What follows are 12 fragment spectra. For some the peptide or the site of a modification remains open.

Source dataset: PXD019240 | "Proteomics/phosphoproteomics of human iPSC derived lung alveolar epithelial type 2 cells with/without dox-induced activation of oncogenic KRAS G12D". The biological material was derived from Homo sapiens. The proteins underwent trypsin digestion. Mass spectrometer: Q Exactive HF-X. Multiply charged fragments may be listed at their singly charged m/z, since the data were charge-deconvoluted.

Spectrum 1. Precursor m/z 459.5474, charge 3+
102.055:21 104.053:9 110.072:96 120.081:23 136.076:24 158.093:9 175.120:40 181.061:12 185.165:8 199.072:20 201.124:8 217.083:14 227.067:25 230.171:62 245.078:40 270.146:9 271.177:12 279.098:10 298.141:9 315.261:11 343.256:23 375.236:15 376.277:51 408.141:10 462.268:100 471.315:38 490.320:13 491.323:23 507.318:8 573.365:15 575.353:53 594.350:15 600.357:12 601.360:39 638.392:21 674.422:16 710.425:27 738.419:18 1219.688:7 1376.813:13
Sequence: YDEM(ox)VESMK(tmt) (80%)
Peak assignments:
230.171 tag ion
376.277 y1
136.076 Imm-Y
102.055 Imm-E
594.350 y3
408.141 b3
279.098 b2
104.053 Imm-M
507.318 y2

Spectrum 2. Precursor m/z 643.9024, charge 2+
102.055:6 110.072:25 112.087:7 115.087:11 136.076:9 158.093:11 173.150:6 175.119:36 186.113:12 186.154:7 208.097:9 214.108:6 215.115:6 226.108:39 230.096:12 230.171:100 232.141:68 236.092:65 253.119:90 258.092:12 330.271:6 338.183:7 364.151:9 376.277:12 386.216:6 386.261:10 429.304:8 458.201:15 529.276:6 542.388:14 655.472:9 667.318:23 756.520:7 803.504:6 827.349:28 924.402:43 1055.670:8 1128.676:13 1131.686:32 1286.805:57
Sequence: (tmt)-KALLTLADGR (75%); alternatively K(tmt)ALLTLADGR (10%)
Peak assignments (best match):
230.171 tag ion
232.141 y2
1286.805 precursor
175.119 y1
542.388 b3
158.093 y1-NH3
655.472 b4
1055.670 b8
429.304 b2
112.087 Imm-R-NH3
756.520 b5
330.271 a1
215.115 y2-NH3

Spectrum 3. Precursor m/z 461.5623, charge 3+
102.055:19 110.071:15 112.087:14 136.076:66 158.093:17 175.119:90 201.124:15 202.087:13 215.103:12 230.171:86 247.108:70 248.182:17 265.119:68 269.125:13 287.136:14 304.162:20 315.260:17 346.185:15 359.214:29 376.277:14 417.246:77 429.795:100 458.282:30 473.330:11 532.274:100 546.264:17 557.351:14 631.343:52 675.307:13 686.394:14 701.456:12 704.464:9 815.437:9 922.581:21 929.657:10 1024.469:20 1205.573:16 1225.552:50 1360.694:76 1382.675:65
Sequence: (tmt)-EVVEEAENGR + a sodium ion in place of a proton (+21.982 Da) (site open) (90%)
Peak assignments:
175.119 y1
230.171 tag ion
1382.675 precursor
458.282 b2
359.214 b1
1024.469 y9
102.055 Imm-E
158.093 y1-NH3
346.185 y3
557.351 b3
686.394 b4
112.087 Imm-R-NH3
815.437 b5

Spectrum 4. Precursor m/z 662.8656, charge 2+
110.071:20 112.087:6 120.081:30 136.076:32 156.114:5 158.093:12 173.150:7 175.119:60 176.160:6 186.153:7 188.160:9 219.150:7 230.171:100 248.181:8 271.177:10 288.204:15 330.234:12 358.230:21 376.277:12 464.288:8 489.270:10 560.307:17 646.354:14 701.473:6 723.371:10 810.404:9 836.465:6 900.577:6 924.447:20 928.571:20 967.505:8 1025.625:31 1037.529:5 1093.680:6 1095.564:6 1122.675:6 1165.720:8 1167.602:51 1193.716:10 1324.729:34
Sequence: (tmt)-QMAYSNLLR (99%)
Peak assignments:
230.171 tag ion
175.119 y1
1324.729 precursor
136.076 Imm-Y
358.230 b1
924.447 b6
560.307 b3
288.204 y2
158.093 y1-NH3
330.234 a1
723.371 b4
271.177 y2-NH3
489.270 b2
810.404 b5
967.505 y8
836.465 y7
112.087 Imm-R-NH3
1037.529 b7

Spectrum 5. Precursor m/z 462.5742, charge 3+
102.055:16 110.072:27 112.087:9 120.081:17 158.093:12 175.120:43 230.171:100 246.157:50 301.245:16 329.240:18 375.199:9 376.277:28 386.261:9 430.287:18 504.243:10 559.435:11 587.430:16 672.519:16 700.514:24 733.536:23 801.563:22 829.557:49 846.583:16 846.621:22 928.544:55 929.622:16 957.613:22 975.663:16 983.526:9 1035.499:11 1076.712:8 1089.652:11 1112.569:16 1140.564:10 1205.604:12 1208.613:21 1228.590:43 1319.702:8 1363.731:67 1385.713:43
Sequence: (tmt)-VTLTSEEEAR with a sodium ion in place of a proton (+21.982 Da); the site is not settled (90%)
Peak assignments:
230.171 tag ion
246.157 y2
1385.713 precursor
175.120 y1
430.287 b2
329.240 b1
102.055 Imm-E
1112.569 a8
301.245 a1
158.093 y1-NH3
1140.564 b8
112.087 Imm-R-NH3
375.199 y3

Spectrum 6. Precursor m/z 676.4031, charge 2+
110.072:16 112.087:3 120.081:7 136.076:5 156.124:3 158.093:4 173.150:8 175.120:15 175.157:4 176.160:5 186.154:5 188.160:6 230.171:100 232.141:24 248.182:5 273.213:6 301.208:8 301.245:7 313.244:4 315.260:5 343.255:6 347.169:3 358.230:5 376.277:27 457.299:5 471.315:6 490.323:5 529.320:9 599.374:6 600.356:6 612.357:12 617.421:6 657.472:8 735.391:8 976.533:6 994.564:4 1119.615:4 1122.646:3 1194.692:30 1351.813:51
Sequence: (tmt)-AGLQ(deam)VYNK(tmt) (80%); alternatively (tmt)-AGLQVYN(deam)K(tmt) (10%)
Peak assignments (best match):
230.171 tag ion
376.277 y1
301.208 b1
273.213 a1
976.533 b7
600.356 b4
471.315 b3
358.230 b2
136.076 Imm-Y
490.323 y2

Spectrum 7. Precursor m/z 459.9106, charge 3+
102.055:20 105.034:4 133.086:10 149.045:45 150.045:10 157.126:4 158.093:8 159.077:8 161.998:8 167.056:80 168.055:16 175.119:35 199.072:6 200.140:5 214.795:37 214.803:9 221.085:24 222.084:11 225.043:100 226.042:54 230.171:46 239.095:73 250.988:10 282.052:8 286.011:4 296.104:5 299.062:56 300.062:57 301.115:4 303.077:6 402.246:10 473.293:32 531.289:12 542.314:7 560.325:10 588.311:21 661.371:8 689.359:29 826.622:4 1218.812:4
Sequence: K(tmt)DSETGENIR (95%)
Peak assignments:
230.171 tag ion
175.119 y1
473.293 b2
689.359 precursor++
588.311 y5
102.055 Imm-E
531.289 y4
402.246 y3
560.325 b3
158.093 y1-NH3
542.314 b3-H2O

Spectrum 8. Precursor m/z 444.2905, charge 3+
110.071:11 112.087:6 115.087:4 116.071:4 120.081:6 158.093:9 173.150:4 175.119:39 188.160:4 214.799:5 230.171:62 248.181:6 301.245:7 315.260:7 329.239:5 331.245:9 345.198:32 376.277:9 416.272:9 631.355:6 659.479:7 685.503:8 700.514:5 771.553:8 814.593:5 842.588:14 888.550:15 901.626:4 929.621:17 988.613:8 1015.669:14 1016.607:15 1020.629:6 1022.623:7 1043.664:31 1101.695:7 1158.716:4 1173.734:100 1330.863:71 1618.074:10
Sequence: (tmt)-LK(tmt)AASNLR (99%)
Peak assignments:
1330.863 precursor
230.171 tag ion
175.119 y1
1043.664 b6
929.621 b5
1015.669 a6
842.588 b4
158.093 y1-NH3
771.553 b3
988.613 y7
315.260 a1
631.355 y6
112.087 Imm-R-NH3
700.514 b2
814.593 a4
901.626 a5

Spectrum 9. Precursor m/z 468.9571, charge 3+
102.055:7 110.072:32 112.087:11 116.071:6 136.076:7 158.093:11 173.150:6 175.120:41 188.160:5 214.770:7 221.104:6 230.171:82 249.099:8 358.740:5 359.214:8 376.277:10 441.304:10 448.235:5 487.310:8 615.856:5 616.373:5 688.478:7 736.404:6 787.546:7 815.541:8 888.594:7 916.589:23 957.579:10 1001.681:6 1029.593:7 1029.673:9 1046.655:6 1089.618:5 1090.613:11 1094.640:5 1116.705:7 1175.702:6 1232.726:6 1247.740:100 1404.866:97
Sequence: (tmt)-EK(tmt)VTISNR (99%)
Peak assignments:
1404.866 precursor
230.171 tag ion
175.120 y1
916.589 b4
112.087 Imm-R-NH3
158.093 y1-NH3
1029.673 b5
359.214 b1
815.541 b3
688.478 a2
102.055 Imm-E
1116.705 b6
787.546 a3
888.594 a4
1001.681 a5
1046.655 y7
358.740 b2++

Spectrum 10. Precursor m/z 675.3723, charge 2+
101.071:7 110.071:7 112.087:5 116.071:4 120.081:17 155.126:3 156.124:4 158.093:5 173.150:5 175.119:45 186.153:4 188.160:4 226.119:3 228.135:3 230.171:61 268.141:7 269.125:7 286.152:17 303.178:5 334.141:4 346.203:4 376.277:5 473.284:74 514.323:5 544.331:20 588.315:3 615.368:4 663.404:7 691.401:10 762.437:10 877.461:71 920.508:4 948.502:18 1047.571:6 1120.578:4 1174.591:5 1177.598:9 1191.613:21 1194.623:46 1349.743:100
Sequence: (tmt)-KDAFADAVQR (90%); alternatively K(tmt)DAFADAVQR (10%)
Peak assignments (best match):
1349.743 precursor
877.461 b6
230.171 tag ion
175.119 y1
544.331 b3
948.502 b7
120.081 Imm-F
286.152 y2-NH3
691.401 b4
762.437 b5
663.404 a4
101.071 Imm-Q
1047.571 b8
303.178 y2
112.087 Imm-R-NH3
158.093 y1-NH3
334.141 internal DAF
920.508 a7
228.135 internal VQ
588.315 y5

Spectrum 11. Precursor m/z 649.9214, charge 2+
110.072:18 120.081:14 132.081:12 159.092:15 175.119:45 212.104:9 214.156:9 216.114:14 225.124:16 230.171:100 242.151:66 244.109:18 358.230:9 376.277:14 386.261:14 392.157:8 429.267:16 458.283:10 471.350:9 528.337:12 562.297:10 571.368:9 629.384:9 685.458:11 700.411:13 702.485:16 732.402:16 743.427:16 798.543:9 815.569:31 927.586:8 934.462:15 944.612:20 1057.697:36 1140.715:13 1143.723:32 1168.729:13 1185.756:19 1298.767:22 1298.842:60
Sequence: LQIEIGK(tmt)LR (99%)
Peak assignments:
230.171 tag ion
242.151 b2
1298.842 precursor
175.119 y1
1057.697 y7
815.569 y5
944.612 y6
1185.756 y8
702.485 y4
225.124 b2-NH3
1168.729 y8-NH3
685.458 y4-NH3
214.156 a2
798.543 y5-NH3
927.586 y6-NH3

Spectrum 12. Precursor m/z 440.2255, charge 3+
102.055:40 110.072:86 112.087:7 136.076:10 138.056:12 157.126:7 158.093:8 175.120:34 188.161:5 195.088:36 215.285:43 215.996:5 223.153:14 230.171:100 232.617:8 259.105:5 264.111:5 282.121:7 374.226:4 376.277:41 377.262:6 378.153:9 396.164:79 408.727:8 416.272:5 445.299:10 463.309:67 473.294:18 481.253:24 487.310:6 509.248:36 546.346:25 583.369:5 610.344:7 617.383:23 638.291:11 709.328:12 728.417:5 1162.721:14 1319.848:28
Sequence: HGSNIEAM(ox)SK(tmt) (99%)
Peak assignments:
230.171 tag ion
110.072 Imm-H
396.164 b4
463.309 y2
376.277 y1
102.055 Imm-E
509.248 b5
195.088 b2
546.346 y3-CH4SO
481.253 a5
617.383 y4-CH4SO
223.153 y2-H2O++
709.328 b7
638.291 b6
445.299 y2-H2O
378.153 b4-H2O
282.121 b3
610.344 y3
264.111 b3-H2O
259.105 internal GSN